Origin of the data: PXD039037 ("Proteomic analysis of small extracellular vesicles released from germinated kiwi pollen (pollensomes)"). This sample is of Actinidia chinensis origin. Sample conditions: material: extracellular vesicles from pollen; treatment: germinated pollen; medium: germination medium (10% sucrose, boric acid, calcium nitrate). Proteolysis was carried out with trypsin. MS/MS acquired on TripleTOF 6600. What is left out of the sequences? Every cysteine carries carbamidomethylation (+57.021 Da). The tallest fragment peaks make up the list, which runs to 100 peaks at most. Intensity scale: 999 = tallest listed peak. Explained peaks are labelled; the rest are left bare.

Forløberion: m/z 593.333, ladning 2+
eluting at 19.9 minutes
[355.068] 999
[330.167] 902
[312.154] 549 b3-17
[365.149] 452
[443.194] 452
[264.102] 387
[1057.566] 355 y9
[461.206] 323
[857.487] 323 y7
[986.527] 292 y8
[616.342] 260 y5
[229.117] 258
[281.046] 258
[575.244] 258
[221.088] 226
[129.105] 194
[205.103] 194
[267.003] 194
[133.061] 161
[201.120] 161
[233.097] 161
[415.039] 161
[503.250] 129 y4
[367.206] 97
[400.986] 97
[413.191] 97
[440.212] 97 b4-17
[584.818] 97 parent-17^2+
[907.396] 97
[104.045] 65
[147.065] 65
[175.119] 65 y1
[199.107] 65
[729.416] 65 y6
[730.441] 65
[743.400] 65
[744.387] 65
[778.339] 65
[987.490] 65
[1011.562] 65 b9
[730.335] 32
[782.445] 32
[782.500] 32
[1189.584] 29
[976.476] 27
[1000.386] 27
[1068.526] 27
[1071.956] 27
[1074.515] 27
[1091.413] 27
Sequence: KAEQLLVNDR
Estimated probability: 99%
Mods: none
Formula: C50H88N16O17
Bonds covered: 7 of 9
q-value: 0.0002
Protein match: Aspartate aminotransferase (CEY00_Acc22545, A0A2R6Q2U2)
Location: 105-114
Taxon: Actinidia chinensis
Precursor neutral mass: 1184.651 Da
Order not shown by the fragments: V7-D9